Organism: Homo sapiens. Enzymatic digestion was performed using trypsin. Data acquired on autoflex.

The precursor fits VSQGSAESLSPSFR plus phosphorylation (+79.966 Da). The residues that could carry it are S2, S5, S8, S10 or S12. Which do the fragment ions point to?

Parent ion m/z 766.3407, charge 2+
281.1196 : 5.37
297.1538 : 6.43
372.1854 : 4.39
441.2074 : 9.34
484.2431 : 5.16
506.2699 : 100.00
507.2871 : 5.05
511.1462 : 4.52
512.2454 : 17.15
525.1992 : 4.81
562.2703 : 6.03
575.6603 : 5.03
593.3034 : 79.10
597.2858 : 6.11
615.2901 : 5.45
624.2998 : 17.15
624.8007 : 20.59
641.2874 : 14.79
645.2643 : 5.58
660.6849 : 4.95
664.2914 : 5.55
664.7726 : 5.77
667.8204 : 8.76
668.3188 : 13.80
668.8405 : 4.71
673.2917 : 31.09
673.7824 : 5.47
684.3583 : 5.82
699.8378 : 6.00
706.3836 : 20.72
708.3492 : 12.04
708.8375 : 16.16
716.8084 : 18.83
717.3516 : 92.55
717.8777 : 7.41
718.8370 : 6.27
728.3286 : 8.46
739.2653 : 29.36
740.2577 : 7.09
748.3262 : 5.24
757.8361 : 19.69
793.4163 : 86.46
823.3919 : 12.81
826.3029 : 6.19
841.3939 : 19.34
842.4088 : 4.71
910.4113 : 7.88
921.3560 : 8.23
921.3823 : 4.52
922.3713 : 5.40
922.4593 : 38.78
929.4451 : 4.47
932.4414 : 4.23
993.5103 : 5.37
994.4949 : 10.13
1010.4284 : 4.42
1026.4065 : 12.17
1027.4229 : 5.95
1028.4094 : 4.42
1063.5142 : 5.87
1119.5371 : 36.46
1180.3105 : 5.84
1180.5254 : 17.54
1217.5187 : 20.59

The site is S5, that is, VSQGS[Phospho]AESLSPSFR. Ion(s) b4 at 372.1854, y12(2+) at 673.2917 and y11 at 1217.5187: match for S5, no match for S2. Evidence: b7 at 739.2653, y7 at 793.4163 and y8 at 922.4593. Fits S5. Does not fit S8. For y5 at 593.3034, y7 at 793.4163 and y8 at 922.4593, S5 gives a match and placement on S10 gives none.

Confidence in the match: very high, 99%
Annotation:
ion	m/z
y4	506.27
y5	593.30
y6	706.38
y7	793.42
y8	922.46
y9	993.51
y11	1217.52
y12(2+)	673.29
y13(2+)	716.81
b4	372.19
b7	739.27
b8	826.30
b10	1026.41
y11-H3PO4	1119.54
y12-H3PO4(2+)	624.30
y12-H2O(2+)	664.29
y12-NH3(2+)	664.77
y13-H3PO4(2+)	667.82
b3-H2O	297.15
b5-H3PO4	441.21
b6-H3PO4	512.25
b7-H3PO4	641.29
b8-H3PO4	728.33
b9-H3PO4	841.39
b9-H2O	921.38
precursor-H3PO4(2+)	717.35
precursor-NH3(2+)	757.84
y12-H3PO4(2+) iso1	624.80
y13-H3PO4(2+) iso1	668.32